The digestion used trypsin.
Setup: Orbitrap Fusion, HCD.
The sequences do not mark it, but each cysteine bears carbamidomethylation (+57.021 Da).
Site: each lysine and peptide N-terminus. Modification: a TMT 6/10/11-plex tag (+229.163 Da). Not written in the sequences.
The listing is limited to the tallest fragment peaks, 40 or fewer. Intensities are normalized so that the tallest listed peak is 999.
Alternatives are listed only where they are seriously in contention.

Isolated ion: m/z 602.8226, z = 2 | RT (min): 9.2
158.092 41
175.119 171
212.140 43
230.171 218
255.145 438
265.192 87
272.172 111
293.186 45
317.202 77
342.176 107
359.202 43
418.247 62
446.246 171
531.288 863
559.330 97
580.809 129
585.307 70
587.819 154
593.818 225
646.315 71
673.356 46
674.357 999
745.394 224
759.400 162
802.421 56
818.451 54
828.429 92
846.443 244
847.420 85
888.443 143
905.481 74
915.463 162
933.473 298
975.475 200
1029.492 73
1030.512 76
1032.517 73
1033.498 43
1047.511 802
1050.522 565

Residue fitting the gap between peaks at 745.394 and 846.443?
The distance between the peaks is 101.049, which fits the residue mass of threonine (T), 101.048.

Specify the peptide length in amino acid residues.
Its length is 9 residues.

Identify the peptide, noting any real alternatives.
SELDATSPR (99%)

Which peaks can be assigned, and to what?
| m/z | ion |
|---|---|
| 674.357 | b4 |
| 531.288 | y5 |
| 255.145 | y2-NH3 |
| 933.473 | b7 |
| 846.443 | b6 |
| 593.818 | precursor-H2O(2+) |
| 745.394 | b5 |
| 230.171 | whole tag |
| 446.246 | b2 |
| 175.119 | y1 |
| 915.463 | b7-H2O |
| 759.400 | y7 |
| 888.443 | y8 |
| 272.172 | y2 |
| 342.176 | y3-NH3 |
| 559.330 | b3 |
| 828.429 | b6-H2O |
| 317.202 | b1 |
| 905.481 | a7 |
| 646.315 | y6 |
| 418.247 | a2 |
| 818.451 | a6 |
| 359.202 | y3 |
| 158.092 | y1-NH3 |